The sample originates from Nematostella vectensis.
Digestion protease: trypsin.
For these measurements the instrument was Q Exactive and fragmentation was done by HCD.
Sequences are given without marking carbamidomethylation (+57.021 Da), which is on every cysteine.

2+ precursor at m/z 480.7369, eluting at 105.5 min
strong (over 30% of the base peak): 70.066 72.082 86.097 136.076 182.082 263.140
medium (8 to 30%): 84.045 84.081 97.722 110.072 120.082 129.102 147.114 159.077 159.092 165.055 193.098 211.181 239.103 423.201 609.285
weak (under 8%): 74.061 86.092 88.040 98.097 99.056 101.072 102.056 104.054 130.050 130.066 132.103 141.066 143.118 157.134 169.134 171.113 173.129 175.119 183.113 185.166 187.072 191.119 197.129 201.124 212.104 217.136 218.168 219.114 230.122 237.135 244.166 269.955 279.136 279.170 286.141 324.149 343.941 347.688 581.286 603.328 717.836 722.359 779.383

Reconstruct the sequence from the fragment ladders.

For precursor m/z 480.7369 and charge 2+: neutral mass 959.459 Da.

Reading the b ions from the N-terminus, with a proton (1.007) as the start:
b ion 187.072: +186.065 = a gap that could be W, or A + D, or E + G
b ion 286.141: +99.069 = V
b ion 423.201: +137.060 = H
b ion 609.285: +186.084 = W
b ion 722.359: +113.074 = L/I
b ion 779.383: +57.024 = G
Difference between MH+ less water and the last b ion: 163.07 = Y

Reading, N- to C-terminus: [186.065]VHWLGY (unresolved stretches are given as masses). Read L as L or I.

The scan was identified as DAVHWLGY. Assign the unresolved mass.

186.065 Da is DA, whose residues add up to 186.064.
Its calculated mass is 959.450 Da, and the precursor gives 959.459.

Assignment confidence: 98%
Assignments: 72.082 = Imm-V | 86.097 = Imm-L/I | 88.040 = a1 | 110.072 = Imm-H | 136.076 = Imm-Y | 143.118 = internal AV-CO | 159.077 = a2 | 159.092 = Imm-W | 171.113 = internal AV | 182.082 = y1 | 187.072 = b2 | 212.104 = b4²⁺ | 237.135 = internal VH | 239.103 = y2 | 286.141 = b3 | 324.149 = internal HW | 423.201 = b4 | 581.286 = a5 | 609.285 = b5 | 722.359 = b6 | 779.383 = b7